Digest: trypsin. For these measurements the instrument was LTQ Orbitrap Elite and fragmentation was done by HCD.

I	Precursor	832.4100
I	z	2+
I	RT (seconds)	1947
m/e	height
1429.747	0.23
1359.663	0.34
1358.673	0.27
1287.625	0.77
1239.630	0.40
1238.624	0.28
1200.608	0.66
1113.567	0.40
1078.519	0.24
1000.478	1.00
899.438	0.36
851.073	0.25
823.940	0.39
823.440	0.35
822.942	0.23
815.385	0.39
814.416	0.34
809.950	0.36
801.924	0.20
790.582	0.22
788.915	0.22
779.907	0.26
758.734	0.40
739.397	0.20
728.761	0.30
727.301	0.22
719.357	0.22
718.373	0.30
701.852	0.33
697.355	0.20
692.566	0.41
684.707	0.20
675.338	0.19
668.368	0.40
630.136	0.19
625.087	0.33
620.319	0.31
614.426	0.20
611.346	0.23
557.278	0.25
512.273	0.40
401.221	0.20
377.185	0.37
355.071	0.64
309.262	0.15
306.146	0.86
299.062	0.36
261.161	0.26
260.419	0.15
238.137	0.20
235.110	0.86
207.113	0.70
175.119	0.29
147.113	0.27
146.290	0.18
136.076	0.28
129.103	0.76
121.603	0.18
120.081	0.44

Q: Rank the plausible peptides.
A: SFAASSITC[Carbamidomethyl]AGVTTYK [0.90]

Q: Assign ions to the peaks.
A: 120.081 is imm(F); 129.103 is y1-H2O; 136.076 is imm(Y); 147.113 is y1; 207.113 is a2; 235.110 is b2; 306.146 is b3; 377.185 is b4; 512.273 is y4; 557.278 is y10++; 611.346 is y5; 668.368 is y6; 739.397 is y7; 899.438 is y8; 1000.478 is y9; 1113.567 is y10; 1200.608 is y11; 1287.625 is y12; 1358.673 is y13